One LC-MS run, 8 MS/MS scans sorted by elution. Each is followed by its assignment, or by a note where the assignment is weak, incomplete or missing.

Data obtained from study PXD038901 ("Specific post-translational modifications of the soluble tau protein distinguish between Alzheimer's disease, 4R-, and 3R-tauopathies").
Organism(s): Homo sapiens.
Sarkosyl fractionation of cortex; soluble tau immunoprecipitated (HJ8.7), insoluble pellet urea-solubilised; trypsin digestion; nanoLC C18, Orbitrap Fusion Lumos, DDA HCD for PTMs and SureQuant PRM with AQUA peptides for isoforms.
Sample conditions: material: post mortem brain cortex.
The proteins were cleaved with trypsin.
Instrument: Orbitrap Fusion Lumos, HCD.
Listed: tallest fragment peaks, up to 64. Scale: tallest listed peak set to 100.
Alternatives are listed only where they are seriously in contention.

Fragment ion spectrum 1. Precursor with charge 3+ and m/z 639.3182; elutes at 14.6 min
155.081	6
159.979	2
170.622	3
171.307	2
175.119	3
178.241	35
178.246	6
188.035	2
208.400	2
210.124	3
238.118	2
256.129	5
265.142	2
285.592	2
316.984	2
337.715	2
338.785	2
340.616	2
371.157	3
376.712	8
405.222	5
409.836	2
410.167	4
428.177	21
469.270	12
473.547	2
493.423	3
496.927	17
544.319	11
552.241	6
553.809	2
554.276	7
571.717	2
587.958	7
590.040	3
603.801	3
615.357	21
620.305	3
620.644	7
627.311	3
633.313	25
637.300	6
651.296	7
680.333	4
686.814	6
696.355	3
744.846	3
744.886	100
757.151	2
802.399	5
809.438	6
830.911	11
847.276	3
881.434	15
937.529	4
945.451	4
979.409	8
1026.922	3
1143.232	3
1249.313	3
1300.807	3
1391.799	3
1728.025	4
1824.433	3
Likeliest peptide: GPTGDPGKN[-17.0265]GDKGHAGLAGAR, probability 0.70
Peaks accounted for:
744.886 → y16++
633.313 → prec-H2O+++
615.357 → y7
428.177 → b5
881.434 → y19++
469.270 → y10++
830.911 → y18++
544.319 → y6
376.712 → y8++
979.409 → b11
651.296 → b14++
554.276 → y18+++
587.958 → y19+++
620.644 → y20+++ iso1
552.241 → internal-PGKN[-17.0265]GD
809.438 → y9
686.814 → b15++
155.081 → b2
802.399 → y17++
256.129 → b3
405.222 → y9++
937.529 → y10
410.167 → b5-H2O
371.157 → internal-PTGD
603.801 → y13++
620.305 → y20+++
175.119 → y1
696.355 → y15++
238.118 → b3-H2O

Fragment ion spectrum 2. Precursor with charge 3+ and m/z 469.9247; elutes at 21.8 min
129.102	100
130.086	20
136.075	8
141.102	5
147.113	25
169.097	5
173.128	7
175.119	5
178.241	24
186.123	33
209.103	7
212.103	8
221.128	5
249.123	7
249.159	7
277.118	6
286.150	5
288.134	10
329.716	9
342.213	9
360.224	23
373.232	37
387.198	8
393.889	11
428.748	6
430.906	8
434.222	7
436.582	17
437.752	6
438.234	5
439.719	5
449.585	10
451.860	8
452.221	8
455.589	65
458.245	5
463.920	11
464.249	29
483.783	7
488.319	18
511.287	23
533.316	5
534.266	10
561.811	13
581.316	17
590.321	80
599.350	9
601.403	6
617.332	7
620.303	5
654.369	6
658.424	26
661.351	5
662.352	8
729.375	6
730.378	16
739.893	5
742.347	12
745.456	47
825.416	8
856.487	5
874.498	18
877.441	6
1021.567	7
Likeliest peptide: [+43.0058]-GKGTFESGLKGGVK, probability 0.85
Peaks accounted for:
129.102 → y1-H2O
590.321 → y12++
745.456 → y8
373.232 → y8++
186.123 → internal-KG
464.249 → prec-NH3+++
658.424 → y7
147.113 → y1
511.287 → y10++
360.224 → y4
130.086 → y1-NH3
874.498 → y9
488.319 → y5
581.316 → y12-H2O++
436.582 → y13+++
561.811 → y11++
463.920 → prec-H2O+++
534.266 → b5
329.716 → y7++
342.213 → y4-H2O
212.103 → b2-NH3
387.198 → b4
1021.567 → y10
249.123 → internal-TF
437.752 → y9++
277.118 → internal-FE
654.369 → y13++
428.748 → y9-H2O++
601.403 → y6
221.128 → internal-TF-CO
856.487 → y9-H2O
286.150 → b3

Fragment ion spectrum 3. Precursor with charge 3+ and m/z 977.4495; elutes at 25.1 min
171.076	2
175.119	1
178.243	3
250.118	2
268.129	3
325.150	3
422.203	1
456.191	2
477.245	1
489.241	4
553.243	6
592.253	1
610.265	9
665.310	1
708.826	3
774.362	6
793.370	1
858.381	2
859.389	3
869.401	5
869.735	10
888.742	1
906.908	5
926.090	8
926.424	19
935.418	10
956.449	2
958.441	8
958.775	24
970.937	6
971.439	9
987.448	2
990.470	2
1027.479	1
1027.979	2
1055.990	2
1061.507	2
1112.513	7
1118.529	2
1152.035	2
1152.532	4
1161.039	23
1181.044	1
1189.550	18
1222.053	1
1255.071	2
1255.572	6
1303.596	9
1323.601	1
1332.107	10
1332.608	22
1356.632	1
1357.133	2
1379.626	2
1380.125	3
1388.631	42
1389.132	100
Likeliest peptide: GPP[+15.9949]GPMGPP[+15.9949]GLAGPP[+15.9949]GESGREGAP[+15.9949]GAEGSP[+15.9949]GR, probability 0.70
Peaks accounted for:
1389.132 → y30++ iso1
1388.631 → y30++
958.775 → y31+++ iso1
1161.039 → y25++
1332.608 → y29++ iso1
926.424 → y30+++ iso1
1189.550 → y26++
1332.107 → y29++
935.418 → y20++
1303.596 → y28++
610.265 → b7
971.439 → prec-H2O+++
926.090 → y30+++
958.441 → y31+++
1112.513 → y24++
553.243 → b6
970.937 → y21++
1255.572 → y13-NH3
906.908 → y19++
489.241 → y5
1152.532 → y25-NH3++
708.826 → y15++
268.129 → b3
325.150 → b4
1380.125 → y30-NH3++
859.389 → y9
1255.071 → y27++
1061.507 → b12
987.448 → y11
1027.979 → y22++ iso1
1055.990 → y23++
250.118 → b3-H2O
858.381 → y18++
1118.529 → b13
990.470 → b11
171.076 → internal-P[+15.9949]G
1379.626 → y30-H2O++
456.191 → internal-P[+15.9949]GPMG
1152.035 → y25-H2O++
1181.044 → y26-NH3++
1323.601 → y29-NH3++
1027.479 → y22++
175.119 → y1
422.203 → b5
665.310 → y14++
592.253 → b7-H2O

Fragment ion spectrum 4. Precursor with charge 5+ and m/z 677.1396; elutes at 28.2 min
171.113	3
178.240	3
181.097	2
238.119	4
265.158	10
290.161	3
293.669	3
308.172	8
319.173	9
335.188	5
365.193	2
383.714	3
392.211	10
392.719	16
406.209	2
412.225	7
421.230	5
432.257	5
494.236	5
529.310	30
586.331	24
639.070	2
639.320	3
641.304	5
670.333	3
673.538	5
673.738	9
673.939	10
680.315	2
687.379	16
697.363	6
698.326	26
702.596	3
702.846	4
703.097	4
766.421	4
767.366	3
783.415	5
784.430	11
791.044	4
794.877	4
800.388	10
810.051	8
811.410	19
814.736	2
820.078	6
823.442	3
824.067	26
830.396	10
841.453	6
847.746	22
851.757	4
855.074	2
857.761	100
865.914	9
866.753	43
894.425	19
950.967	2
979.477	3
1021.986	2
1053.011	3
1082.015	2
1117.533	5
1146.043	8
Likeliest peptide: GLHGEFGLP[+15.9949]GPAGPRGERGPP[+15.9949]GESGAAGPTGPIGSR, probability 0.30
Peaks accounted for:
857.761 → y28+++
866.753 → b28+++
529.310 → y5
698.326 → b7
824.067 → b26+++
586.331 → y6
847.746 → b27+++
811.410 → b8
392.719 → y8++
687.379 → y7
784.430 → y8
673.939 → prec-NH3^5 iso1
800.388 → b25+++
265.158 → y5++
673.738 → prec-NH3^5
319.173 → y3
308.172 → b3
412.225 → y9-H2O++
820.078 → y27+++
841.453 → y9
494.236 → b5
641.304 → b6
673.538 → prec-H2O^5
432.257 → y4
783.415 → a8
335.188 → y7-H2O++
421.230 → y9++
766.421 → y8-H2O
290.161 → b3-H2O
383.714 → y8-H2O++
823.442 → y9-H2O
670.333 → a7
293.669 → y6++
171.113 → b2
406.209 → b8++
365.193 → b4
680.315 → b7-H2O

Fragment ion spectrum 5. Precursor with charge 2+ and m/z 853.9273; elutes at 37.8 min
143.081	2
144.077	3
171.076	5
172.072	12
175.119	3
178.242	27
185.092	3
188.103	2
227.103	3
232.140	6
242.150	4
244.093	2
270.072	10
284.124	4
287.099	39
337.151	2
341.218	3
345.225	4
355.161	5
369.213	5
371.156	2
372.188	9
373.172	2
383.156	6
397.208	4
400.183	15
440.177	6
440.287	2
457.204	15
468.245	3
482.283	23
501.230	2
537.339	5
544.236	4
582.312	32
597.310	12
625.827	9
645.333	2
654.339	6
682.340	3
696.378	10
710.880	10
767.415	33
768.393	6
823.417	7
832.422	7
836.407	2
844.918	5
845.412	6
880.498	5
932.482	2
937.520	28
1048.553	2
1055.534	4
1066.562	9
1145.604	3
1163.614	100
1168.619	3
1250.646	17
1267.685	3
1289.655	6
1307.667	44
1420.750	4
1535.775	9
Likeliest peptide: [+43.0058]-QDLGSPEGIAVDHLGR, probability 0.90
Peaks accounted for:
1163.614 → y11
1307.667 → y13
287.099 → b2
767.415 → y7
582.312 → y11++
937.520 → y9
482.283 → y4
1250.646 → y12
457.204 → b4
400.183 → b3
597.310 → y5
172.072 → b1
696.378 → y6
270.072 → b2-NH3
710.880 → y14++
625.827 → y12++
1535.775 → y15
1066.562 → y10
372.188 → a3
232.140 → y2
654.339 → y13++
845.412 → prec-NH3++
383.156 → b3-NH3
1289.655 → y13-H2O
440.177 → b4-NH3
768.393 → y15++
880.498 → y8
844.918 → prec-H2O++
284.124 → internal-PEG
242.150 → internal-GIA
345.225 → y3
1420.750 → y14
397.208 → internal-PEGI
544.236 → b5
341.218 → internal-GIAV
1145.604 → y11-H2O
144.077 → a1
227.103 → internal-PE
468.245 → internal-PEGIA
175.119 → y1
185.092 → internal-SP
1048.553 → y10-H2O
645.333 → y13-H2O++
373.172 → internal-DLGS
371.156 → internal-GSPE

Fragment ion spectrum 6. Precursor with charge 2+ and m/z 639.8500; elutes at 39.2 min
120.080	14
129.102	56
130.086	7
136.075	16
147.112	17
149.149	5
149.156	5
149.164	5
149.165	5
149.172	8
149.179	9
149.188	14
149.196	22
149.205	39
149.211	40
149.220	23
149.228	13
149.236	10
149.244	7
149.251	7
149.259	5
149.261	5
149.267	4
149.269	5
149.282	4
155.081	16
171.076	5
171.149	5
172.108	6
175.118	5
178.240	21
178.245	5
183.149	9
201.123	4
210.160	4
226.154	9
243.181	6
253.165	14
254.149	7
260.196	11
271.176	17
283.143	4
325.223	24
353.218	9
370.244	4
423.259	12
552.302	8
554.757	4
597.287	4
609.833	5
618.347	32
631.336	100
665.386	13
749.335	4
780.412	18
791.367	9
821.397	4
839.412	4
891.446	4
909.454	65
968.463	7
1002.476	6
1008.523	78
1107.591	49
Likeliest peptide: [+43.0058]-KVVEDIEYLK, probability 0.90
Peaks accounted for:
631.336 → prec-NH3++
1008.523 → y8
909.454 → y7
129.102 → y1-H2O
1107.591 → y9
780.412 → y6
271.176 → b2
147.112 → y1
136.075 → Y immonium
253.165 → b2-H2O
665.386 → y5
423.259 → y3
260.196 → y2
353.218 → b3-NH3
552.302 → y4
254.149 → b2-NH3
130.086 → y1-NH3
172.108 → b1
243.181 → a2
1002.476 → b8-NH3
839.412 → b7-NH3
370.244 → b3
597.287 → b5-NH3
891.446 → y7-H2O

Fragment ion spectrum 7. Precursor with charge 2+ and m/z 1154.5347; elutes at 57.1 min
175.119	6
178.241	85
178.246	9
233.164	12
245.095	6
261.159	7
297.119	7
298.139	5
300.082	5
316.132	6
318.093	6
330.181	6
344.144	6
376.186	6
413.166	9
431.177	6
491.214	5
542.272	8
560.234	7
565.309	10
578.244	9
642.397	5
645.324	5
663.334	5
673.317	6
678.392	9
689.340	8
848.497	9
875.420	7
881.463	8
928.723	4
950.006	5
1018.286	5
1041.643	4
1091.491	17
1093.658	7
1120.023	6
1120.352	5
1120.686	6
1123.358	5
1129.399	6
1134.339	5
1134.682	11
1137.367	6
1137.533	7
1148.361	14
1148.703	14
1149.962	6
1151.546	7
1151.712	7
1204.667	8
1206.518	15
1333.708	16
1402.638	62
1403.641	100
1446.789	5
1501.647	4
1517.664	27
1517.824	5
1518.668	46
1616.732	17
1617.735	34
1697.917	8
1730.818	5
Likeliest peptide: FLN[+0.9840]DSIVDPVDSEWFGFYR selected as M+1, probability 0.90
Peaks accounted for:
1403.641 → y11 iso1
1402.638 → y11
1518.668 → y12 iso1
1617.735 → y13 iso1
1517.664 → y12
1616.732 → y13
1091.491 → y8
1206.518 → y9
233.164 → a2
578.244 → b5
689.340 → y5
542.272 → y4
560.234 → b5-H2O
875.420 → y6
261.159 → b2
673.317 → b6-H2O
344.144 → internal-LN[+0.9840]D
376.186 → b3
175.119 → y1
318.093 → internal-N[+0.9840]DS
431.177 → internal-LN[+0.9840]DS
491.214 → b4
300.082 → internal-N[+0.9840]DS-H2O

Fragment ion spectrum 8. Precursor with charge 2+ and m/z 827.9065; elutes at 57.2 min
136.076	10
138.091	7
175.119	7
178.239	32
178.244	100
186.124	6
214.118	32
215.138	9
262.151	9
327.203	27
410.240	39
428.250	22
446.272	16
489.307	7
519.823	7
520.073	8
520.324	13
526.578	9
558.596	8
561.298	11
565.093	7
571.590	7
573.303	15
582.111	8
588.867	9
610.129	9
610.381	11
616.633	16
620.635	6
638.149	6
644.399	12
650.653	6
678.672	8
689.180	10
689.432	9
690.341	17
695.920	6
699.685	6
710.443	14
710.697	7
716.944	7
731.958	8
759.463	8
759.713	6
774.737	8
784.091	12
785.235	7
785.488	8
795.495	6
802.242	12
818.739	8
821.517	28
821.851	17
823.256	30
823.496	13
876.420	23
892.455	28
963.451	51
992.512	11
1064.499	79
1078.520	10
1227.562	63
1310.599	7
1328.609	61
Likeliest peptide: [+43.0058]-GLLTYTSWEDALSR, probability 0.85
Peaks accounted for:
1064.499 → y9
1227.562 → y10
1328.609 → y11
963.451 → y8
410.240 → b4-H2O
214.118 → b2
327.203 → b3
876.420 → y7
428.250 → b4
690.341 → y6
446.272 → y4
573.303 → b5-H2O
561.298 → y5
136.076 → Y immonium
262.151 → y2
215.138 → internal-LT
1310.599 → y11-H2O
175.119 → y1
186.124 → a2